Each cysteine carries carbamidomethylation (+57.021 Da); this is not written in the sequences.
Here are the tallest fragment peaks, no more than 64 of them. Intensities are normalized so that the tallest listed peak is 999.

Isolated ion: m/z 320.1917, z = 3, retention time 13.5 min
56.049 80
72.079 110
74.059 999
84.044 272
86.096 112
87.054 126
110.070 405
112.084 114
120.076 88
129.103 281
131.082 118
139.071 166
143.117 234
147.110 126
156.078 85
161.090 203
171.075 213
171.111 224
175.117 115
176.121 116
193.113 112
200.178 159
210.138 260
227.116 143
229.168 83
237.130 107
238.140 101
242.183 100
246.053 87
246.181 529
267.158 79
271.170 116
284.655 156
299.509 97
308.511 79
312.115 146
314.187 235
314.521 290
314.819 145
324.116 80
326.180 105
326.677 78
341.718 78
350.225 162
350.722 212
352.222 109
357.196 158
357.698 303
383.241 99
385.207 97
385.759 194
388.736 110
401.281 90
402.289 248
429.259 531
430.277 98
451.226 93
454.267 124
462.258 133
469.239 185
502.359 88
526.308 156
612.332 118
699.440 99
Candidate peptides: {"TSAPIKDVK": 0.85}
PTMs: none; Formula: C42H75N11O14; Precursor error: +3.9 ppm; Share of listed intensity explained: 38%; Source protein: Elongation factor Ts, mitochondrial (EFTS, W9S906); Residues: 88-96
Ion assignments:
y1 +K	147.110
y1 2+	74.059
y2 +V	246.181
y6	699.440
y6 2+	350.225
y8 2+ +SA	429.259
b7 2+	357.196
y1-H2O	129.103
b2-H2O	171.075
a2	161.090
prec-H2O 3+	314.187
prec-NH3 3+	314.521
internal PIKD	454.267
V immonium	72.079
L/I immonium	86.096

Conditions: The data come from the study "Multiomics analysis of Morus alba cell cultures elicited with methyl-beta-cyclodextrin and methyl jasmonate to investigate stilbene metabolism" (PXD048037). The sample material stems from Morus alba. Experimental condition: material: suspension culture cells; extract: total protein, phenol extraction, tryptic digest. Peptides were generated by digestion with trypsin. MS2 spectra: CID, acquired on 6550 iFunnel Q-TOF LC/MS.